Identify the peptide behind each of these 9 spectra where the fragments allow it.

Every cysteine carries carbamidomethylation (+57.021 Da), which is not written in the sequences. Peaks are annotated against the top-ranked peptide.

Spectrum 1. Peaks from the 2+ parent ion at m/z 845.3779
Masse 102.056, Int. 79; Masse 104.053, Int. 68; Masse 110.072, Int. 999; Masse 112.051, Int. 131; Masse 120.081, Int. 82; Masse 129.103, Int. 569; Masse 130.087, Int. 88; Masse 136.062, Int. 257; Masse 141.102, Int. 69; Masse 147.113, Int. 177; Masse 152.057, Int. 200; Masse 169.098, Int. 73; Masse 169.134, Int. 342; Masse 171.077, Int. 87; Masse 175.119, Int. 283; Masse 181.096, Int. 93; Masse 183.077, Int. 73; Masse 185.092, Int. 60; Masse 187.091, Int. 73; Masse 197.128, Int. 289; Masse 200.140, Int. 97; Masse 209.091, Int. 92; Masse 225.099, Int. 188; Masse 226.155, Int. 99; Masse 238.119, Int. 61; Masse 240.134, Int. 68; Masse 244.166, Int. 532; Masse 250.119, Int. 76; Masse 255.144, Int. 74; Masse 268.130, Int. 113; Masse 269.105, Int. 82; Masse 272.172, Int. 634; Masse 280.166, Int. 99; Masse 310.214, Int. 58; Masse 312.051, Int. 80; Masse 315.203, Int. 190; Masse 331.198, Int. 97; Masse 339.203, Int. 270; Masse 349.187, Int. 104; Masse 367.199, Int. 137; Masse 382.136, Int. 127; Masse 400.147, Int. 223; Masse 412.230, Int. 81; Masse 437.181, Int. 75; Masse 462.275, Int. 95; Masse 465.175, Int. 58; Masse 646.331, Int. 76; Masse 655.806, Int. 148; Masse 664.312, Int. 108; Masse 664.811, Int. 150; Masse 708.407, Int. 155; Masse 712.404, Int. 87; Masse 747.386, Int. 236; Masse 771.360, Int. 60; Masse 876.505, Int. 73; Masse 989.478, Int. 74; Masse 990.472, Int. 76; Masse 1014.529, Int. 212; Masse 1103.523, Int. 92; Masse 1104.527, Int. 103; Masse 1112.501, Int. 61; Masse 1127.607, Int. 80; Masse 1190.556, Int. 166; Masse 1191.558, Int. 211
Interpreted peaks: 129.10 = y1-H2O | 130.09 = y1-NH3 | 147.11 = y1 | 171.08 = b2-H3PO4 | 226.16 = y2-H2O | 244.17 = y2 | 268.13 = b3-H3PO4 | 315.20 = y3 | 367.20 = b4-H3PO4 | 437.18 = a4 | 465.18 = b4 | 712.40 = y8-H3PO4 | 1014.53 = y11-H3PO4 | 1112.50 = y11 | 1127.61 = y12-H3PO4
Best candidate: ST(ph)PVISSQGS(ph)GTIAPK, 0.25; alternatively S(ph)TPVISSQGS(ph)GTIAPK, 0.20; alternatively ST(ph)PVISSQGSGT(ph)IAPK, 0.10; alternatively ST(ph)PVISS(ph)QGSGTIAPK, 0.10
Same sequence; the site is what is uncertain.
Measured neutral mass: 1688.741 Da

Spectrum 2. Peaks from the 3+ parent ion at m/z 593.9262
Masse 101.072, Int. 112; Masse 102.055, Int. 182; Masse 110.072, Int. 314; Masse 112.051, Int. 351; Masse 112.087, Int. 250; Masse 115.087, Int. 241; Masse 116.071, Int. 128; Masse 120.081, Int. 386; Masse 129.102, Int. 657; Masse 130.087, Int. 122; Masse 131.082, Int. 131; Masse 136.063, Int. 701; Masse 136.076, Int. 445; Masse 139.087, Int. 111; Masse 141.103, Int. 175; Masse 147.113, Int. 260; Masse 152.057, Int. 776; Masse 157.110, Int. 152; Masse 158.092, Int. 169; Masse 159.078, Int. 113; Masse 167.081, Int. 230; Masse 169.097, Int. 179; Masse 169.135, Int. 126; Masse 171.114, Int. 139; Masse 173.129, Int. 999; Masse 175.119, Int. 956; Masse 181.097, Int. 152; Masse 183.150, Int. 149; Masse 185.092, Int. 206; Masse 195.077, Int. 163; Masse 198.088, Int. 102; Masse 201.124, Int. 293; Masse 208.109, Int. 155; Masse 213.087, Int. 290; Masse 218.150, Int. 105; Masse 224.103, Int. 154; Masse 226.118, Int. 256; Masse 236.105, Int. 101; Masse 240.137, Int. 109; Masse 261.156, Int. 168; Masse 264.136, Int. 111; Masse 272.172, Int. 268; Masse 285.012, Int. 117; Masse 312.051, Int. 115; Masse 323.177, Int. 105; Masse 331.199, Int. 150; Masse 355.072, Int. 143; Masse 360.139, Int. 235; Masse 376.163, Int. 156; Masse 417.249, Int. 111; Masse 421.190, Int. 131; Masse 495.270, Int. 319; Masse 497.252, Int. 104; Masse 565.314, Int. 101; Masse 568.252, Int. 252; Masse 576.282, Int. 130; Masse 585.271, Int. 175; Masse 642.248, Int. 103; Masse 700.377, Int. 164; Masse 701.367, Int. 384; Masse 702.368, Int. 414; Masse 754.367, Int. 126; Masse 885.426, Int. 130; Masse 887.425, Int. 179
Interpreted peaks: 120.08 = immonium F | 129.10 = y1-H2O | 130.09 = y1-NH3 | 131.08 = y2^2 | 147.11 = y1 | 261.16 = y2 | 421.19 = y3 | 568.25 = y4 | 754.37 = y6
Best candidate: ATS(ph)PTVGSSSASVFCNK, 0.25; alternatively ATSPTVGSS(ph)SASVFCNK, 0.15; alternatively ATSPTVGS(ph)SSASVFCNK, 0.15; alternatively ATSPTVGSSS(ph)ASVFCNK, 0.15
Same sequence; the site is what is uncertain.
Measured neutral mass: 1778.757 Da

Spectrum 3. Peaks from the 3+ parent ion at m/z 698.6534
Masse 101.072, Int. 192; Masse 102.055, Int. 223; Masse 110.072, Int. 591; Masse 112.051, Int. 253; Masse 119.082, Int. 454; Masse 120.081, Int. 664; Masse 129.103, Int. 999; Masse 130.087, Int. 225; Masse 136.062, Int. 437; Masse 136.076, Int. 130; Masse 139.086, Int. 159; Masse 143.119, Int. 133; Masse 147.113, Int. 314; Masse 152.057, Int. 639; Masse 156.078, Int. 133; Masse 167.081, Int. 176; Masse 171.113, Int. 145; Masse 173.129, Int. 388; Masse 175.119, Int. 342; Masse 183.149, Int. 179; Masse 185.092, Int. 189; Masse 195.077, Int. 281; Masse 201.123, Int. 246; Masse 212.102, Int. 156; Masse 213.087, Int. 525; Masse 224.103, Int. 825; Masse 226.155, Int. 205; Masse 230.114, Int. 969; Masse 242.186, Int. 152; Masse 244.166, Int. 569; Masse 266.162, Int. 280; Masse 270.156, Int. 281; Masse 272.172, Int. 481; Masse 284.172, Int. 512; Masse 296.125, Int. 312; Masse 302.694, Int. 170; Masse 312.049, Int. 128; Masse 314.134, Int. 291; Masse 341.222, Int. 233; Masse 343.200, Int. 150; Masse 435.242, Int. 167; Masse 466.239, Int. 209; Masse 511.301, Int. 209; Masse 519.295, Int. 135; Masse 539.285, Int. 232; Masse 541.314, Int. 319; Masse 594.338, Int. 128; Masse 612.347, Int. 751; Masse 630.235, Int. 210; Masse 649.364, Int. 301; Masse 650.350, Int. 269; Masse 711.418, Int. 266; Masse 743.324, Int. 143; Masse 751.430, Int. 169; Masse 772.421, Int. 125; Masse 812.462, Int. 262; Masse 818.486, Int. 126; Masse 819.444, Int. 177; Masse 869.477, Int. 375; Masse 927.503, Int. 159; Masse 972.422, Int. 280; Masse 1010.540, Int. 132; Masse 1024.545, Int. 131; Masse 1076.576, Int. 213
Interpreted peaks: 101.07 = immonium Q | 110.07 = immonium H | 129.10 = y1-H2O | 130.09 = y1-NH3 | 147.11 = y1 | 212.10 = b2-H2O | 213.09 = b2-NH3 | 230.11 = b2 | 266.16 = y2-H2O | 284.17 = y2 | 296.13 = internal-PDT-H2O | 314.13 = internal-PDT | 343.20 = b3 | 541.31 = y5 | 594.34 = y6-H2O | 612.35 = y6 | 711.42 = y7 | 812.46 = y8 | 927.50 = y9 | 972.42 = b9-H3PO4 | 1024.55 = y10
Best candidate: TQIKDSDS(ph)DPDTVASGLHK, 0.50; alternatively TQIKDS(ph)DSDPDTVASGLHK, 0.45
Same sequence; the site is what is uncertain.
Source protein: Acetyl-coenzyme A transporter 1 (NCU09101, Q7SFP9)
Location: 33-51
Measured neutral mass: 2092.938 Da

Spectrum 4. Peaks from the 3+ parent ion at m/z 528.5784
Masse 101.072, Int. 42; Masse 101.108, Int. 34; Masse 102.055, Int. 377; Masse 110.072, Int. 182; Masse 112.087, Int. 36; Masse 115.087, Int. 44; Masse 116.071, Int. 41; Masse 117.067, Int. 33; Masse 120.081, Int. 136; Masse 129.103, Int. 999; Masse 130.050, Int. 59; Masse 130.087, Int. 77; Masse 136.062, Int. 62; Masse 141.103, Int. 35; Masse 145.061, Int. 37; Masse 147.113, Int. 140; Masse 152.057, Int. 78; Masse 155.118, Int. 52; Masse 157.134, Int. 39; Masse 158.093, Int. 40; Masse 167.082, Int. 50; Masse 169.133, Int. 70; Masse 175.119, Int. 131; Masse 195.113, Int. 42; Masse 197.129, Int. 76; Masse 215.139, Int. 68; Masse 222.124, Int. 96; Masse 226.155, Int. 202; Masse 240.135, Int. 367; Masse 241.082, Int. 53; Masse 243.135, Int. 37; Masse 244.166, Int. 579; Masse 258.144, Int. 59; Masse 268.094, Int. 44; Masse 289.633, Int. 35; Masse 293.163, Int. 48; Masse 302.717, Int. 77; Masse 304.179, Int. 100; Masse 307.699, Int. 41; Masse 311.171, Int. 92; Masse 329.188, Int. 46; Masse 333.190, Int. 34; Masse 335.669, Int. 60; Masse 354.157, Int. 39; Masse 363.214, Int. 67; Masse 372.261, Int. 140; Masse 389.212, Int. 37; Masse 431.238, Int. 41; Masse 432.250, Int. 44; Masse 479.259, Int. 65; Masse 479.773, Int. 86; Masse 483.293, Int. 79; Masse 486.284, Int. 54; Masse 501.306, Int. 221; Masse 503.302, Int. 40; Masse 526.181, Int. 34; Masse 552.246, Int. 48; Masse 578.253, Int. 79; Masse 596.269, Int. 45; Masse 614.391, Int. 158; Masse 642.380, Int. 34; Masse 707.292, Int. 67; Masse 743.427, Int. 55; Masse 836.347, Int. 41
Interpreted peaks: 101.11 = immonium K | 102.06 = a1 | 129.10 = y1-H2O | 130.09 = y1-NH3 | 147.11 = y1 | 226.16 = y2-H2O | 240.14 = b2-H2O | 244.17 = y2 | 258.14 = b2 | 307.70 = y5^2 | 311.17 = b3-H2O | 329.19 = b3 | 363.21 = y6-H2O^2 | 372.26 = y3 | 483.29 = y4-H2O | 501.31 = y4 | 614.39 = y5 | 743.43 = y6
Best candidate: EKATS(ph)DEEIEKPK, 0.60; alternatively EKAT(ph)SDEEIEKPK, 0.35
Same sequence; the site is what is uncertain.
Source protein: PH domain-containing protein (NCU00935, Q7SFB2)
Location: 477-489
Measured neutral mass: 1582.713 Da

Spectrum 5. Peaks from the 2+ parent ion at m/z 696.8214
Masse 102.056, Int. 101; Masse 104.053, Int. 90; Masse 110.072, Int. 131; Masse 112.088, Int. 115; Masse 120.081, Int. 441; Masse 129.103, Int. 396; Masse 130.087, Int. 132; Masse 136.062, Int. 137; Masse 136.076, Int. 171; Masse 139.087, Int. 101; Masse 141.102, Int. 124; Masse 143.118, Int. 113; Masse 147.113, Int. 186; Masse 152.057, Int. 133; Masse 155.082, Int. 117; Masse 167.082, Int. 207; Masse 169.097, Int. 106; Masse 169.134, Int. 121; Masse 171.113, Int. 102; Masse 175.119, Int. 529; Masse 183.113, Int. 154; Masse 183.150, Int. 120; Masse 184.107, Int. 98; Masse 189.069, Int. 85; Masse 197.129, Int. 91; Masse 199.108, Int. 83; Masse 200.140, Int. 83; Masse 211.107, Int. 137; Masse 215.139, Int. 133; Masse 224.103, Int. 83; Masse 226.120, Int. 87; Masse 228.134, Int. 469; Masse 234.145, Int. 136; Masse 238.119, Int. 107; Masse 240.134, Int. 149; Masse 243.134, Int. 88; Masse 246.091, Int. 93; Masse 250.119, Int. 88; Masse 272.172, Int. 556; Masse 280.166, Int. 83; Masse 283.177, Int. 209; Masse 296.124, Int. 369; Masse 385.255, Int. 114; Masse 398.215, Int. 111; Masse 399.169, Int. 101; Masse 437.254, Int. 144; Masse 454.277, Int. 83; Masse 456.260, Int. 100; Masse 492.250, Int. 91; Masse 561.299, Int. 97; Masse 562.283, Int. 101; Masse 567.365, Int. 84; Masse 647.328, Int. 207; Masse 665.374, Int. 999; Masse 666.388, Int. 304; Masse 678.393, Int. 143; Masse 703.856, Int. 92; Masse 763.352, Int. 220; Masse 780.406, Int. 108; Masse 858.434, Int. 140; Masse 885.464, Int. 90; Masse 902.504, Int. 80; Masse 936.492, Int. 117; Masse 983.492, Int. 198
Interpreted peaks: 104.05 = immonium M | 112.09 = immonium R-NH3 | 175.12 = y1 | 200.14 = a2 | 211.11 = b2-NH3 | 228.13 = b2 | 272.17 = y2 | 398.22 = y4-H3PO4 | 399.17 = b4-NH3 | 665.37 = y7-H3PO4 | 763.35 = y7 | 780.41 = y8-H3PO4 | 936.49 = y10-H3PO4
Best candidate: LNMGVDPGLGS(ph)PR, 0.95
Source protein: Peptidase C14 caspase domain-containing protein (NCU10001, Q7S0N9)
Location: 231-243
Measured neutral mass: 1391.628 Da

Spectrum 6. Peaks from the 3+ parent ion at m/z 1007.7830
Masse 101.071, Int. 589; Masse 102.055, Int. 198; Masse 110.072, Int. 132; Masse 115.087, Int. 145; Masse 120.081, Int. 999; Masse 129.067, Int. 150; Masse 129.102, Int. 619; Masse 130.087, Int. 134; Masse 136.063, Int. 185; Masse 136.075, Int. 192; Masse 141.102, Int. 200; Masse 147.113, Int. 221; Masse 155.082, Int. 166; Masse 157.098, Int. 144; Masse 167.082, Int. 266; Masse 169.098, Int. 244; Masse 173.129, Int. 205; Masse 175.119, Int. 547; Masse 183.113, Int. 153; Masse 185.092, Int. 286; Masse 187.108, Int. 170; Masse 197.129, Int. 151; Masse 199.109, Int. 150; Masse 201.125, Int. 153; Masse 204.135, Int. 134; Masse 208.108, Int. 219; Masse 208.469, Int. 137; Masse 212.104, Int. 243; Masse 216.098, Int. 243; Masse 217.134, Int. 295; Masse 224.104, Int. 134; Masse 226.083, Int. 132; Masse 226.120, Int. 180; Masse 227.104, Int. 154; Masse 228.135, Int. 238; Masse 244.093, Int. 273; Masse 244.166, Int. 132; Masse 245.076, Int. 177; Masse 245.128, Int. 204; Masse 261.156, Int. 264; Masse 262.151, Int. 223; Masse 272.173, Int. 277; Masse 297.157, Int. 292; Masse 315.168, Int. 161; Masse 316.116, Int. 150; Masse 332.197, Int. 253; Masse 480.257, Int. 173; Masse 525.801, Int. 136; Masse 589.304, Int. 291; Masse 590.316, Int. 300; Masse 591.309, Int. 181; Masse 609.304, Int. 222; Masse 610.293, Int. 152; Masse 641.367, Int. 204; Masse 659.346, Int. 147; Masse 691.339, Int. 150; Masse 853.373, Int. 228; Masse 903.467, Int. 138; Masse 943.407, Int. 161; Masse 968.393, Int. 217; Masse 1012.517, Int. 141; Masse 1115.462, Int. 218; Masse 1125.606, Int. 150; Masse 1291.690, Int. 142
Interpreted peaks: no assignments
Best candidate: unassigned
Measured neutral mass: 3020.327 Da

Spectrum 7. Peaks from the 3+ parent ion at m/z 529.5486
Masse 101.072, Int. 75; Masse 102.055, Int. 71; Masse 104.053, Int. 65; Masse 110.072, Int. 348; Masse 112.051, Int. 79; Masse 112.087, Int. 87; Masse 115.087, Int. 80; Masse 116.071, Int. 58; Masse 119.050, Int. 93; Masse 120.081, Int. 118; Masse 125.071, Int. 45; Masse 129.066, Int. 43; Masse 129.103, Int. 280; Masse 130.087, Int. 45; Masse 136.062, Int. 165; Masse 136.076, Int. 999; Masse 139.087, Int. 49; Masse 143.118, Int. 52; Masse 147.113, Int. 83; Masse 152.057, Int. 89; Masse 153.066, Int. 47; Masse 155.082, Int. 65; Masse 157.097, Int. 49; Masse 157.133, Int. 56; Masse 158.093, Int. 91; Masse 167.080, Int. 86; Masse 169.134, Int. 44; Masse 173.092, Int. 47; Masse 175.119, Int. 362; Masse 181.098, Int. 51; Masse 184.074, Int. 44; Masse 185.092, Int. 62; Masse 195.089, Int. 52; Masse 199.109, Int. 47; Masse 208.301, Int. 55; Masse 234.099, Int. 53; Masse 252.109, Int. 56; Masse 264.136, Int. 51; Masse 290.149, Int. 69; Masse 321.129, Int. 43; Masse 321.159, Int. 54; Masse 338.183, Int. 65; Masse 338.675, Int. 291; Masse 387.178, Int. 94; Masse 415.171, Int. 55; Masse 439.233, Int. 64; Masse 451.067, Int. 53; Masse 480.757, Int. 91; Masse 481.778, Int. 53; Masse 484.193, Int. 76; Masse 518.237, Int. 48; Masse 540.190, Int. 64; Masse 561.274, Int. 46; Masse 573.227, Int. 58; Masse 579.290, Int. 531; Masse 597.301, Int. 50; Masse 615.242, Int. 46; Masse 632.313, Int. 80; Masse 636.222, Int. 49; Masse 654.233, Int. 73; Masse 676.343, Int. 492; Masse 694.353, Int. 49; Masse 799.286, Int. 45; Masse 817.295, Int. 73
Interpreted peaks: no assignments
Best candidate: unidentified
Measured neutral mass: 1585.624 Da

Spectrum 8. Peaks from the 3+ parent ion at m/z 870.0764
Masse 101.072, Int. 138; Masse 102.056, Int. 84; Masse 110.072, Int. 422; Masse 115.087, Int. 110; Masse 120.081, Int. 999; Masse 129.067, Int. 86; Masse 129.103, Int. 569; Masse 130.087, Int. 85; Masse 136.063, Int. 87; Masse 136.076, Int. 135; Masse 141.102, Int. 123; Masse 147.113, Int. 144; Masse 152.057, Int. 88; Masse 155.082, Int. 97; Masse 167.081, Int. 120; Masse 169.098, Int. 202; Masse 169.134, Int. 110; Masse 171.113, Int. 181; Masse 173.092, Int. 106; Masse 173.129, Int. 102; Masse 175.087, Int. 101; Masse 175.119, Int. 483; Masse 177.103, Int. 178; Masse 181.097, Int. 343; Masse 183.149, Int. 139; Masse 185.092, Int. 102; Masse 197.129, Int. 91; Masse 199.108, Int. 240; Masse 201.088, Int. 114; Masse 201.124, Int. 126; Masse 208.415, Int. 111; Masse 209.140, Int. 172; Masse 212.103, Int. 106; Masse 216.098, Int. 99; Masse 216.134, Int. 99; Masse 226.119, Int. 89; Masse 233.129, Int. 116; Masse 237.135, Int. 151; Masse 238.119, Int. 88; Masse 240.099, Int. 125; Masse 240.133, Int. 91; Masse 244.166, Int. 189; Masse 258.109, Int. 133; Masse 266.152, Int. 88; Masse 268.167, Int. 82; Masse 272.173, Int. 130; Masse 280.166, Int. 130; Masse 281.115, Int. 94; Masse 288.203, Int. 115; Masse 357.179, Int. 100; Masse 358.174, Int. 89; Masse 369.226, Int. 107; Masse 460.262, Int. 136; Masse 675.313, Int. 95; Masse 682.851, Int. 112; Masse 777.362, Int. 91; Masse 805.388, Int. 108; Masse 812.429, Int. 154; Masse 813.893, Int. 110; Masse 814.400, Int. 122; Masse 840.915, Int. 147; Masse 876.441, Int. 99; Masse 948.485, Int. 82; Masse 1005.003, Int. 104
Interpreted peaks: no assignments
Best candidate: no confident match
Measured neutral mass: 2607.207 Da

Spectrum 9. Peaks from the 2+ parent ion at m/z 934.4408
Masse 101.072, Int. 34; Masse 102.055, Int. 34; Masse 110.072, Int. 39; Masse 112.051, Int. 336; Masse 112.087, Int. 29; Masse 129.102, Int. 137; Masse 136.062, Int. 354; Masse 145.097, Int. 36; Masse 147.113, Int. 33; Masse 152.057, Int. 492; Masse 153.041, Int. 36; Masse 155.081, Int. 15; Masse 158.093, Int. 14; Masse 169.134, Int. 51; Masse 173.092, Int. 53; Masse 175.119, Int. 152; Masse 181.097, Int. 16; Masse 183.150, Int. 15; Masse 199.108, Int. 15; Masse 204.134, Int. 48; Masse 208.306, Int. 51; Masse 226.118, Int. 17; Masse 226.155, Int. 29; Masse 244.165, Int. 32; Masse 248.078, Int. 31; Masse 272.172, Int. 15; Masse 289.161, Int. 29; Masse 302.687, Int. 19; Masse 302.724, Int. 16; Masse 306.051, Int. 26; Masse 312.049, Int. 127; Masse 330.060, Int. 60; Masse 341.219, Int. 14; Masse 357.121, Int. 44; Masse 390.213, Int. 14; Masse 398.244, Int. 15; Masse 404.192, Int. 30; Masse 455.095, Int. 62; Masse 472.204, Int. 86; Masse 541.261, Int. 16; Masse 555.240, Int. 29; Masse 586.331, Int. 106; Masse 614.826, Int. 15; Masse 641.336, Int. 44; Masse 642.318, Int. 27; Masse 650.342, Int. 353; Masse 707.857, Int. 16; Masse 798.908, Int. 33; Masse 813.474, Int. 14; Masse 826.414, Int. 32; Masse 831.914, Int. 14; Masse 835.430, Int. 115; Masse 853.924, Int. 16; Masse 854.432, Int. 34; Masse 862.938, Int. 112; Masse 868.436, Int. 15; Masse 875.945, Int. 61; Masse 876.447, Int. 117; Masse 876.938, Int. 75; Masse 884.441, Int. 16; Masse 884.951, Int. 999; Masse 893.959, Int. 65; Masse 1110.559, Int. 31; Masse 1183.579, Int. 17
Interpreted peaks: no assignments
Best candidate: unassigned
Measured neutral mass: 1866.867 Da

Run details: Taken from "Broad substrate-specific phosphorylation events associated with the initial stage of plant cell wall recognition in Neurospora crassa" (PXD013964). The specimen is from Neurospora crassa. Cleaved with trypsin. Mass spectrometer: Q Exactive.